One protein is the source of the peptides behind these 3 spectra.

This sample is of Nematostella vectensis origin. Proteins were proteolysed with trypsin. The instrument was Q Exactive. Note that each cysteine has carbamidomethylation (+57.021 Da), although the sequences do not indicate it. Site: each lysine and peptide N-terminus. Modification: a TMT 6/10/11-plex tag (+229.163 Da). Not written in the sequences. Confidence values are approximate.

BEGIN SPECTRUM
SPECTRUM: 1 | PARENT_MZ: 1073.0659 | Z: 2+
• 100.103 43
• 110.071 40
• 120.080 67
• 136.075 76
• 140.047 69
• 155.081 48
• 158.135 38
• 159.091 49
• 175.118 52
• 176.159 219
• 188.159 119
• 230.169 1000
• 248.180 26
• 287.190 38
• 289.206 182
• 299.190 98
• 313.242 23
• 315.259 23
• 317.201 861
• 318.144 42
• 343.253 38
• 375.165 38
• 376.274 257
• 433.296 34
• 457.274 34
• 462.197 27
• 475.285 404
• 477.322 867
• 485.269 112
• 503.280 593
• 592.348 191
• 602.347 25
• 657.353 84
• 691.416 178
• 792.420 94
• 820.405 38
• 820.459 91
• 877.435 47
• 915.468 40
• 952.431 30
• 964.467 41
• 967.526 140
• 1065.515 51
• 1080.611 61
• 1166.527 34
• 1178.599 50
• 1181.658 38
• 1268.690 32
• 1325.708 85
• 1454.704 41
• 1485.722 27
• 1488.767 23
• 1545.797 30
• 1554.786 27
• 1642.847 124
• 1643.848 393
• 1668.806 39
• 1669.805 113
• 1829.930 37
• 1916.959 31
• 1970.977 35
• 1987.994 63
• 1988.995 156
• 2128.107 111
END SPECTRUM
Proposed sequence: SWPGYGSTLFEVDTK
Assignment confidence: 99%
Could also be: none in contention
What each peak is: {"imm(F)": 120.080, "imm(Y)": 136.075, "internal PG": 155.081, "imm(W)": 159.091, "whole tag": 230.169, "a(1)": 289.206, "b(1)": 317.201, "internal PGY": 318.144, "internal PGYG": 375.165, "y(1)": 376.274, "internal PGYGS": 462.197, "a(2)": 475.285, "y(2)": 477.322, "b(2)-H2O": 485.269, "b(2)": 503.280, "y(3)": 592.348, "b(4)": 657.353, "y(4)": 691.416, "y(5)": 820.459, "b(6)": 877.435, "b(7)": 964.467, "y(6)": 967.526, "b(8)": 1065.515, "y(7)": 1080.611, "b(9)": 1178.599, "y(8)": 1181.658, "y(9)": 1268.690, "y(10)": 1325.708, "b(11)": 1454.704, "y(11)": 1488.767, "y(12)": 1545.797, "y(13)": 1642.847, "b(13)": 1668.806}

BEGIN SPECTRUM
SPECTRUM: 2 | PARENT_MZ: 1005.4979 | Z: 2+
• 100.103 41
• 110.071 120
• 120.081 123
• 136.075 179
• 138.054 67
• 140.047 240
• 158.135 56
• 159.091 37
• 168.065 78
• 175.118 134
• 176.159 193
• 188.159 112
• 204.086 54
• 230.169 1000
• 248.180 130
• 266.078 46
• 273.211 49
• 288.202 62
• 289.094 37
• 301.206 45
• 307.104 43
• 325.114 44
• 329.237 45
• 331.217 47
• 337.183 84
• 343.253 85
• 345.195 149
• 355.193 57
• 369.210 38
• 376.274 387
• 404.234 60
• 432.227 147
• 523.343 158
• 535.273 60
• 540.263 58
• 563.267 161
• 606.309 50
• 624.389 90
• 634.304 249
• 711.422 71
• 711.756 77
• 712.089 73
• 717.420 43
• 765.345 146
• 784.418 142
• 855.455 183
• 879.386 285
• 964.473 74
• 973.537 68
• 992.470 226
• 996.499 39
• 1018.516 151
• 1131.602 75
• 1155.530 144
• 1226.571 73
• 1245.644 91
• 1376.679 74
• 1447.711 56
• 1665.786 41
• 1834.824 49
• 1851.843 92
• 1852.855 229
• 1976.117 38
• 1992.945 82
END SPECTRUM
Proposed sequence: DSMAMNLYACTFK
Assignment confidence: 99%
Could also be: none in contention
What each peak is: {"imm(F)": 120.081, "imm(Y)": 136.075, "whole tag": 230.169, "b(1)": 345.195, "y(1)": 376.274, "a(2)": 404.234, "b(2)": 432.227, "y(2)": 523.343, "a(3)": 535.273, "b(3)": 563.267, "a(4)": 606.309, "y(3)": 624.389, "b(4)": 634.304, "b(5)": 765.345, "y(4)": 784.418, "y(5)": 855.455, "b(6)": 879.386, "a(7)": 964.473, "b(7)": 992.470, "y(6)": 1018.516, "y(7)": 1131.602, "b(8)": 1155.530, "b(9)": 1226.571, "y(8)": 1245.644, "y(9)": 1376.679, "y(10)": 1447.711, "y(12)": 1665.786}

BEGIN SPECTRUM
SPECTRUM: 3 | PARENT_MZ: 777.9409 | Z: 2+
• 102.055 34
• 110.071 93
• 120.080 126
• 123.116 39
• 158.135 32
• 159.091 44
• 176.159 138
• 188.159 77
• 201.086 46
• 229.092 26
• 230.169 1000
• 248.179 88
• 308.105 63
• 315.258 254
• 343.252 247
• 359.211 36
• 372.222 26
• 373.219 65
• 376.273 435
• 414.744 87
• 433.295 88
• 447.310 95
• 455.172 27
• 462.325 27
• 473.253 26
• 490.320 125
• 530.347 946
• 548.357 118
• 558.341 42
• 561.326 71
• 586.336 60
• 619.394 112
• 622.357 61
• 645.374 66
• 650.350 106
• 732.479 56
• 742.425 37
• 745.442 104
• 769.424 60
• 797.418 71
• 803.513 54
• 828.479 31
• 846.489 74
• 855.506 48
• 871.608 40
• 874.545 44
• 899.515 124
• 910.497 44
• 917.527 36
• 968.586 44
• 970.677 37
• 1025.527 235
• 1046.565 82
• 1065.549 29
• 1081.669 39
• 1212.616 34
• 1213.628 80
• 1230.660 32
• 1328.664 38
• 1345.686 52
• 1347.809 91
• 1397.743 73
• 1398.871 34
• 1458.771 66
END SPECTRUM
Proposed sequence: IFCFLDPGK
Assignment confidence: 99%
Could also be: none in contention
What each peak is: {"imm(F)": 120.080, "whole tag": 230.169, "internal FC": 308.105, "a(1)": 315.258, "b(1)": 343.252, "y(1)": 376.273, "y(2)": 433.295, "internal FCF": 455.172, "a(2)": 462.325, "b(2)": 490.320, "y(3)": 530.347, "a(3)": 622.357, "y(4)": 645.374, "b(3)": 650.350, "prec-NH3 2+": 769.424, "b(4)": 797.418, "b(5)": 910.497, "b(6)": 1025.527, "y(7)": 1065.549, "y(8)": 1212.616}

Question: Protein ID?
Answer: Myosin VIIa (NEMVEDRAFT_v1g162932, A7RUQ0).